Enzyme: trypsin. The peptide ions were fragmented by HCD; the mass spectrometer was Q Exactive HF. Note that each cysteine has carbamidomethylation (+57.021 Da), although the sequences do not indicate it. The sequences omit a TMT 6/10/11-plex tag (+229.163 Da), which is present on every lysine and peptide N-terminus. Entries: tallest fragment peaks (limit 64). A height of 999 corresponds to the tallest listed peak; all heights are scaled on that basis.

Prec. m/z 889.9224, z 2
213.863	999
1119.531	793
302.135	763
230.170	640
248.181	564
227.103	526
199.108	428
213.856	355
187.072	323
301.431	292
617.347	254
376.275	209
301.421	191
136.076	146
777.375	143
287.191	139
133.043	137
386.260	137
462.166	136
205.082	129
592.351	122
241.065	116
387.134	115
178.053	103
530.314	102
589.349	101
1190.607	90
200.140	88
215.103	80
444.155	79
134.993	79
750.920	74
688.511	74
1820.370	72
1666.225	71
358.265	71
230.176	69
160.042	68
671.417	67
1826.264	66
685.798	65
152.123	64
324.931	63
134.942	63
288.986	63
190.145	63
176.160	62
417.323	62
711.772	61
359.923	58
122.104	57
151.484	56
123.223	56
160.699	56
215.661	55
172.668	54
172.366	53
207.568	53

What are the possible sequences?
GVSGSCNIDVVCPEG (confidence 99%)

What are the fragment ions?
133.04: imm. C(cam), 187.07: y_2-H2O, 205.08: y_2, 230.17: tag ion, 287.19: b_1, 302.14: y_3, 358.27: a_2, 386.26: b_2, 387.13: CPE internal, 444.16: y_4-H2O, 462.17: y_4, 530.31: b_4, 589.35: a_5, 617.35: b_5, 777.38: b_6, 1119.53: b_9

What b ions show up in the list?
b1, b2, b4, b5, b6 and b9.